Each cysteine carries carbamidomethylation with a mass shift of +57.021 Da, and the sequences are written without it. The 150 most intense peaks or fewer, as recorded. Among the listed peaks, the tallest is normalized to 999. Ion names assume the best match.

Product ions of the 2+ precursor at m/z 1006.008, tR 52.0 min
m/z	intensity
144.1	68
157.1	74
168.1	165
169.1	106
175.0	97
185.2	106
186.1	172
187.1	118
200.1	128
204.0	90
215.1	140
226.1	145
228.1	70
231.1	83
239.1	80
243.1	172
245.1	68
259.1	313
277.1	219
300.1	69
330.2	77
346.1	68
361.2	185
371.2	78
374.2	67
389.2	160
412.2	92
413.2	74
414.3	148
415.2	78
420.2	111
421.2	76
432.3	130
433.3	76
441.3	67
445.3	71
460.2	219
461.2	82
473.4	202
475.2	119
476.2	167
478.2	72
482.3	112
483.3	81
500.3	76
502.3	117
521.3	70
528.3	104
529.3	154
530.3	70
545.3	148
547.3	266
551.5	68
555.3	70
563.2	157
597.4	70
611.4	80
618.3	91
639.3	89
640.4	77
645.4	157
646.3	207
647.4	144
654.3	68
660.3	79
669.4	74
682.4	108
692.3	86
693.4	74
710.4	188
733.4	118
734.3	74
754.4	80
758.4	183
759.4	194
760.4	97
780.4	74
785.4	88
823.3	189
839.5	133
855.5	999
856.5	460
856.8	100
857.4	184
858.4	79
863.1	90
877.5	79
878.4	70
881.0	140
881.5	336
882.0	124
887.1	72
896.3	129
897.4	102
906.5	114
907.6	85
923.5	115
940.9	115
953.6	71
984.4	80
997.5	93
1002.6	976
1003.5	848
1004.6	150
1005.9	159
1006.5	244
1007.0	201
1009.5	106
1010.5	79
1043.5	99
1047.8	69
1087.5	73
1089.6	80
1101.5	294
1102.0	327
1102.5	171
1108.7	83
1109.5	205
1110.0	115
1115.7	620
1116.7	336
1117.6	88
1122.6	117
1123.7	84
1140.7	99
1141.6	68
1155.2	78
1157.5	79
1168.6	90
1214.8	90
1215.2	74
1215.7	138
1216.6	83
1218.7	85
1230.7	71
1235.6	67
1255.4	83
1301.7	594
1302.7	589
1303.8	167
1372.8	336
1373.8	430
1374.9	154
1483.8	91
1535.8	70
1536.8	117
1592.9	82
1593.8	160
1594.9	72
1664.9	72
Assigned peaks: y8 = 855.5, y9 = 1002.6, y10 = 1115.7, y11 = 1301.7, y11 isotope = 1302.7, y8 isotope = 856.5, y10 isotope = 1116.7, y12 = 1372.8, y4 = 473.4, b7 = 710.4, y7 = 758.4, b5 = 476.2, y6 = 645.4, y16(2+) = 881.0, a7 = 682.4, b9 = 1009.5, y1 = 175.0, b6 = 639.3, b7-H2O = 692.3, y14 = 1592.9, a6 = 611.4, b9 isotope = 1010.5, b3-H2O = 330.2, y13 = 1535.8, y2-H2O = 228.1, b11-H2O = 1235.6
Sequences that fit:
#1 YSPAGYAWIFPLGDNIAR (prob. 0.99)
PTMs: none; Calculated monoisotopic mass: 2009.9999 Da; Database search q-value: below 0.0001; Protein match: Geranylgeranyl reductase (Nmar_0631, A9A398); Residues: 196-213; Species: Nitrosopumilus maritimus; Measured neutral mass: 2010.001 Da; Stretches of unproven order: Y1-S2, P3-A4, G13-D14, N15-A17

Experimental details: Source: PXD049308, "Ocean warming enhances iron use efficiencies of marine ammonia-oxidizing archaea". Species sampled: Nitrosopumilus maritimus SCM1. The sample: strain: SCM1; material: whole cells; medium: trace metal clean medium with 1 mM ammonia. The enzyme used for digestion was trypsin. Data acquired on Orbitrap Fusion. Expect fragment mass errors of up to 0.5 m/z.